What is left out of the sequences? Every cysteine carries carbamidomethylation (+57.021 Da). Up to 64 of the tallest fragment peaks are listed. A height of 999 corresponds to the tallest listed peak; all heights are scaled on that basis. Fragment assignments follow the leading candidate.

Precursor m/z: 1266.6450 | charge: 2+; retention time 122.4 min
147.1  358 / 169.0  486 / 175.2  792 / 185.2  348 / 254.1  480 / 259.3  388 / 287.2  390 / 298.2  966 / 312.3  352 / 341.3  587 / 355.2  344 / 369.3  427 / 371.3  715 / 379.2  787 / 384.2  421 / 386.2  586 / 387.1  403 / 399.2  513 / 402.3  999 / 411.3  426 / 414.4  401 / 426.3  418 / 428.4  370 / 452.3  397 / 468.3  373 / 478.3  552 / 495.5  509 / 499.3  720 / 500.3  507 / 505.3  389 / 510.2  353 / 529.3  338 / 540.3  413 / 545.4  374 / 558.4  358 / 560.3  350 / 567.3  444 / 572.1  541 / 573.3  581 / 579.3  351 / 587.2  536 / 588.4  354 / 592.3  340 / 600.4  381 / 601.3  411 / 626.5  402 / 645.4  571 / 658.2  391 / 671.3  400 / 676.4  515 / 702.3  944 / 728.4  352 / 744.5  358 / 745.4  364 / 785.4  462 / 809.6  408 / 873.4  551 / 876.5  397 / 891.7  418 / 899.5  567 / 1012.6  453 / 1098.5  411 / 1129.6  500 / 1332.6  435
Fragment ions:
m/z 175.2: y1
m/z 371.3: y3
m/z 785.4: y7
m/z 1332.6: y12
m/z 287.2: b2
m/z 402.3: b3
m/z 645.4: b5
m/z 702.3: b6
m/z 1129.6: b10
m/z 384.2: b3-18
m/z 259.3: a2
Best hit: [Delta:H(2)C(2)]-LFDWGGAENLAYATLVDEGIPVR
ID confidence: 90%
Could also be: n/a
Theoretical neutral mass: 2531.2696 Da
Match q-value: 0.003
Observed mass: 2531.275 Da

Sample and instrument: Sample organism: Salmonella phage SPN3US. The peptides result from digestion with trypsin. The peptides were measured on Orbitrap Fusion Lumos. Expect fragment mass errors of up to 0.5 m/z.